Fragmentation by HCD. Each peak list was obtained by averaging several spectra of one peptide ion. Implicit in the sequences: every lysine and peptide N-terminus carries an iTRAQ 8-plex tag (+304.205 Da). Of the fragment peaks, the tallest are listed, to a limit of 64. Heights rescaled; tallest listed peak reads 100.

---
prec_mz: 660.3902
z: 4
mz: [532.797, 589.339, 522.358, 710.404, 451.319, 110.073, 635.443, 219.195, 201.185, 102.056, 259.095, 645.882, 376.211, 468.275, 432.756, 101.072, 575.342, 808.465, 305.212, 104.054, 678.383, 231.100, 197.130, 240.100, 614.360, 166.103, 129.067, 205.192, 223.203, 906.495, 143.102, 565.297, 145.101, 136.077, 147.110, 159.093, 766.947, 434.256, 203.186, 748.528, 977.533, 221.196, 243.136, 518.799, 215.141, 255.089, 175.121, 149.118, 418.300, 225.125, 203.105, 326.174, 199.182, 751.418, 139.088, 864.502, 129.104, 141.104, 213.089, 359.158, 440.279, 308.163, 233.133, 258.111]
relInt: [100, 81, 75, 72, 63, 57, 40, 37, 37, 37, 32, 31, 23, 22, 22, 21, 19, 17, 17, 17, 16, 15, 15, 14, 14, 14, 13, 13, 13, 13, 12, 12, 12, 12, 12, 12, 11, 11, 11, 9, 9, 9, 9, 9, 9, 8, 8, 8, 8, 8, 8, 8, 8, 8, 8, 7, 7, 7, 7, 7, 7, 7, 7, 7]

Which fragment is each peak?
mz,ion
101.072,Imm-Q
102.056,Imm-E
110.073,Imm-H
197.130,int LT-18
203.105,int TE-28
213.089,int TE-18
215.141,int LT
225.125,int EI-18
231.100,int TE
240.100,int EQ-18
243.136,int EI
258.111,int EQ
305.212,tag ion
359.158,int TEQ
376.211,b4(2+)
432.756,b5(2+)
451.319,y1
468.275,b6(2+)
522.358,y2
532.797,b7(2+)
589.339,b8(2+)
614.360,b3
635.443,y3
645.882,b9(2+)
710.404,b10(2+)
748.528,y4
751.418,b4
766.947,b11(2+)
808.465,b12-18(2+)
864.502,b5

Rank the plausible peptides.
ATHHIAEIIELTEQLIAK
P(correct): 99%

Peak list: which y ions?
y1, y2, y3 and y4.

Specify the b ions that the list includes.
b3, b4, b5, b6, b7, b8, b9, b10 and b11.